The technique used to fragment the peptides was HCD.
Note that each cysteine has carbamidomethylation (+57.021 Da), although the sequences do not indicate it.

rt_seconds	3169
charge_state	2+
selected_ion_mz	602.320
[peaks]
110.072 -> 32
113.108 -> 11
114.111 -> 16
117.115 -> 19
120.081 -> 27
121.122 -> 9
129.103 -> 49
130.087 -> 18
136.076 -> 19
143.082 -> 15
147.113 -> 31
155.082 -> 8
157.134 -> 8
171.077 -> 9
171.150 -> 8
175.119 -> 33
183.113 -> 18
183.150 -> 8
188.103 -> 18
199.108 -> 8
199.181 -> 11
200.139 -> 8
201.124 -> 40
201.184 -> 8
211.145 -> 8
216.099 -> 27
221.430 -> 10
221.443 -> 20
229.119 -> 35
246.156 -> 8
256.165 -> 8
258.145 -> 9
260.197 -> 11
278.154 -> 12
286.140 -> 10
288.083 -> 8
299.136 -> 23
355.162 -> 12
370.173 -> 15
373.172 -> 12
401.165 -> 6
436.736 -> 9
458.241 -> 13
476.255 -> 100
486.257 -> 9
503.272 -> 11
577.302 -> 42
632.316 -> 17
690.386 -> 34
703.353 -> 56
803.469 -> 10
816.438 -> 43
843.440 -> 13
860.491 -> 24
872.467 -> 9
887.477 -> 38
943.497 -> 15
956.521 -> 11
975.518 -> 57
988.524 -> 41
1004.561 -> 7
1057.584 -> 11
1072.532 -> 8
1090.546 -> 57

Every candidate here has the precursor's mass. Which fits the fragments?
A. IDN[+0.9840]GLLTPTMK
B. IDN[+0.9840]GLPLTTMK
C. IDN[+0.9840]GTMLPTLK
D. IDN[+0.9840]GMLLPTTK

Final answer: A, IDN[+0.9840]GLLTPTMK. Looking at matched b and y ions, we get 11 for A, 9 for B, 8 for C and 7 for D.

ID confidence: secure
Annotation: 476.255: y(4); 975.518: y(9); 1090.546: y(10); 129.103: y(1)-H2O; 577.302: y(5); 201.124: a(2); 229.119: b(2); 690.386: y(6); 147.113: y(1); 860.491: y(8); 130.087: y(1)-NH3; 458.241: y(4)-H2O; 278.154: y(2); 373.172: a(4); 803.469: y(7); 286.140: int N[+0.9840]GL; 288.083: int DN[+0.9840]G; 1072.532: y(10)-H2O; 401.165: b(4)